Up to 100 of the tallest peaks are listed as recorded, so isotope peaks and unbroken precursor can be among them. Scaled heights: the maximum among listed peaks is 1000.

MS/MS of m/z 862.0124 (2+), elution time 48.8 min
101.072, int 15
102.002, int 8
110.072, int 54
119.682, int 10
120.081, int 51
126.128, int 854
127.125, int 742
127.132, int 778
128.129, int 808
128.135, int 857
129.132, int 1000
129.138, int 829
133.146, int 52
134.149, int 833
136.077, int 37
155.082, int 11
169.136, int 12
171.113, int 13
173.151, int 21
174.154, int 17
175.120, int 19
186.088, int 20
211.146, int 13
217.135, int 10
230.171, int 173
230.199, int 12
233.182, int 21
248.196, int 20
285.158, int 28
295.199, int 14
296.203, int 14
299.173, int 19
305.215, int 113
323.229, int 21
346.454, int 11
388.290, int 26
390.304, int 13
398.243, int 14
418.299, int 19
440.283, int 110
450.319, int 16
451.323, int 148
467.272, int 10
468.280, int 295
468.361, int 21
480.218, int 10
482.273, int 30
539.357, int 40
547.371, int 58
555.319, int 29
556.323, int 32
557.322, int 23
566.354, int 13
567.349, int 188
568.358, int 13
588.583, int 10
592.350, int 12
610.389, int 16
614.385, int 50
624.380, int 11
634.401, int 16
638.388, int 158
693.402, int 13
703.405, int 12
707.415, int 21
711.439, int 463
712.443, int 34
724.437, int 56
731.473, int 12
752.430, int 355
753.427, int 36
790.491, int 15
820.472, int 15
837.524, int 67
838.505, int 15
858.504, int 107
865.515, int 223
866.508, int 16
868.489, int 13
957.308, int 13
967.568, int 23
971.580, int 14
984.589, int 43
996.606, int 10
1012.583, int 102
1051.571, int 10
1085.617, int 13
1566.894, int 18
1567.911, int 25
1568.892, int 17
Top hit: [TMTpro]-YVANLFPYK[TMTpro], 99%
Modified residues: a TMTpro tag on the N-terminus and a TMTpro tag on K9 | Theoretical neutral mass: 1722.0002 Da | Mass error: +5.8 ppm | Share of listed intensity explained: 90% | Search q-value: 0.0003 | Precursor neutral mass: 1722.010 Da | Order taken from the database: none
Ion assignments: 120.081 [immonium F], 126.128 [tag reporter], 127.125 [tag reporter], 127.132 [tag reporter], 128.129 [tag reporter], 128.135 [tag reporter], 129.132 [tag reporter], 129.138 [tag reporter], 133.146 [tag reporter], 134.149 [tag reporter], 136.077 [immonium Y], 171.113 [int VA], 186.088 [int AN], 285.158 [int VAN], 299.173 [int ANL], 305.215 [cleaved tag], 398.243 [int VANL], 440.283 [a1], 451.323 [y1], 468.280 [b1], 539.357 [a2], 567.349 [b2], 568.358 [b2 isotope], 610.389 [a3], 614.385 [y2], 638.388 [b3], 711.439 [y3], 712.443 [y3 isotope], 724.437 [a4], 752.430 [b4], 753.427 [b4 isotope], 837.524 [a5], 858.504 [y4], 865.515 [b5], 984.589 [a6], 1012.583 [b6]

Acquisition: The sample derives from Mus musculus. Digested with trypsin. MS/MS acquired on Orbitrap Fusion Lumos.